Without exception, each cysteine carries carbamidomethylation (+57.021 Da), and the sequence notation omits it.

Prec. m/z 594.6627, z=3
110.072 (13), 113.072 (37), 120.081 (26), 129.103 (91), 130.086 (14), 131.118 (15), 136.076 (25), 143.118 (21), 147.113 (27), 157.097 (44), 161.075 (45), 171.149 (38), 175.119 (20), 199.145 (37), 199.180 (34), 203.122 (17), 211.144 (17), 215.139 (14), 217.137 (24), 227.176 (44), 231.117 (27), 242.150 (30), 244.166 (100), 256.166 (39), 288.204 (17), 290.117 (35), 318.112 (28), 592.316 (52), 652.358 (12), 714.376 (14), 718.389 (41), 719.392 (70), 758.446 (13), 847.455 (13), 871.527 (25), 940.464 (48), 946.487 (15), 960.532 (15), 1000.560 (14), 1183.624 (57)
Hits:
1. GVVVMIPSYALHRDPK	high
Formula: C81H132N22O21S
Explained intensity: 39%
Cleavages seen: 7 of 15
Protein: Cytochrome P450 3A4 (CYP3A4, P08684)
Fragment ions:
110.072 13 Imm-H
113.072 37 n/a
120.081 26 n/a
129.103 91 a2+
130.086 14 y1-NH3+
131.118 15 n/a
136.076 25 Imm-Y
143.118 21 n/a
147.113 27 y1+
157.097 44 b2+
161.075 45 n/a
171.149 38 n/a
175.119 20 n/a
199.145 37 n/a
199.180 34 n/a
203.122 17 n/a
211.144 17 n/a
215.139 14 n/a
217.137 24 n/a
227.176 44 n/a
231.117 27 n/a
242.150 30 n/a
244.166 100 y2+
256.166 39 b3+
288.204 17 n/a
290.117 35 n/a
318.112 28 n/a
592.316 52 y10++
652.358 12 y5+
714.376 14 y12++
718.389 41 n/a
719.392 70 n/a
758.446 13 n/a
847.455 13 n/a
871.527 25 n/a
940.464 48 n/a
946.487 15 n/a
960.532 15 n/a
1000.560 14 n/a
1183.624 57 y10+

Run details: Organism(s): Homo sapiens. The sample: material: liver tissue; method: LC-MS/MS, Q Exactive HF. Enzyme used for proteolysis: trypsin. Peptide fragmentation: HCD.